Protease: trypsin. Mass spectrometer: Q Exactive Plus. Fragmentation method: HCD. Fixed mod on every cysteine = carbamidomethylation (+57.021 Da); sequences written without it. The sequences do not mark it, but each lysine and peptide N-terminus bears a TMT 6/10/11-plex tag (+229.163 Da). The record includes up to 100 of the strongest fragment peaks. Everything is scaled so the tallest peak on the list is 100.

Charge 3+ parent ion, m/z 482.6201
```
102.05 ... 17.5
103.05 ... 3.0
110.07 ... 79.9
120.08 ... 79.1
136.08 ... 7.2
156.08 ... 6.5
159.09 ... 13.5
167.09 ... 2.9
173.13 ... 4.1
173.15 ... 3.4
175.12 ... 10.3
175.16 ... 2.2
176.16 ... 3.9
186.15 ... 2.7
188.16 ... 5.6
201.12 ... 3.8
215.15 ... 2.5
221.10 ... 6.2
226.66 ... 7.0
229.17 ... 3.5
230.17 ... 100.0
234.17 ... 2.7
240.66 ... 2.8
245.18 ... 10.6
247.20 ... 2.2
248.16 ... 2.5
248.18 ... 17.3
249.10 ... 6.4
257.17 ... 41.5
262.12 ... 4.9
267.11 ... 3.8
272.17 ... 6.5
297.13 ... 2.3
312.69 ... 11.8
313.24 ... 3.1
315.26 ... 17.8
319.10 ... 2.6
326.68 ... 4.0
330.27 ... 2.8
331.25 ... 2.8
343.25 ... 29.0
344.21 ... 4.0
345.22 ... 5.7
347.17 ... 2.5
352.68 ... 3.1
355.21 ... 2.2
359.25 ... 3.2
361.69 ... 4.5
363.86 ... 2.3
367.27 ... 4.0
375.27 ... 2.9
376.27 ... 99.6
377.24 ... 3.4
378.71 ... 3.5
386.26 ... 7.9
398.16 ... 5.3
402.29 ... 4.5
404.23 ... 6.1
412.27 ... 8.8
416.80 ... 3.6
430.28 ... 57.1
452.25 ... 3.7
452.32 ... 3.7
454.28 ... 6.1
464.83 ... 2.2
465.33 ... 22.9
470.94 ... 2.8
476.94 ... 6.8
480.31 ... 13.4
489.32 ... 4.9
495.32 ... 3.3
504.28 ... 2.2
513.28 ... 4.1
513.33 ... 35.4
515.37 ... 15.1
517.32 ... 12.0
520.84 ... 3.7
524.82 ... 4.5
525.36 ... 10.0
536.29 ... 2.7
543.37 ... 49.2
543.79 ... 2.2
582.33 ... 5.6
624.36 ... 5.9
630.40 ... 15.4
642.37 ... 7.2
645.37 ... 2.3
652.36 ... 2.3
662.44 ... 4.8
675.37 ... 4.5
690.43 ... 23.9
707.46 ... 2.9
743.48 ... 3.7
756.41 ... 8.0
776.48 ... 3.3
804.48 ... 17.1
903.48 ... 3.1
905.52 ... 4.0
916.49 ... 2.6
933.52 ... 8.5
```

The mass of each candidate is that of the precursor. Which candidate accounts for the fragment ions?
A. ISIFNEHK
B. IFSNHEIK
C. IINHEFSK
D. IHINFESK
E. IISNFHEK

Result: A, ISIFNEHK. b and y ions matched in the spectrum: 14 for A, 3 for B, 2 for C, 4 for D and 7 for E.

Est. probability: 99%
Annotated peaks: [(376.27, "y_1"), (513.33, "y_2"), (257.17, "y_2++"), (642.37, "y_3"), (756.41, "y_4"), (378.71, "y_4++"), (903.48, "y_5"), (452.25, "y_5++"), (343.25, "b_1"), (430.28, "b_2"), (543.37, "b_3"), (690.43, "b_4"), (804.48, "b_5"), (933.52, "b_6"), (359.25, "y_1-NH3"), (495.32, "y_2-H2O"), (624.36, "y_3-H2O"), (312.69, "y_3-H2O++"), (543.79, "y_7-NH3++"), (412.27, "b_2-H2O"), (525.36, "b_3-H2O"), (916.49, "b_6-NH3"), (315.26, "a_1"), (402.29, "a_2"), (515.37, "a_3"), (662.44, "a_4"), (776.48, "a_5"), (905.52, "a_6"), (476.94, "p-NH3+++"), (173.13, "internal-SI-CO"), (201.12, "internal-SI"), (249.10, "internal-EH-H2O"), (262.12, "internal-FN"), (267.11, "internal-EH"), (102.05, "immonium E"), (110.07, "immonium H"), (120.08, "immonium F"), (230.17, "whole tag")]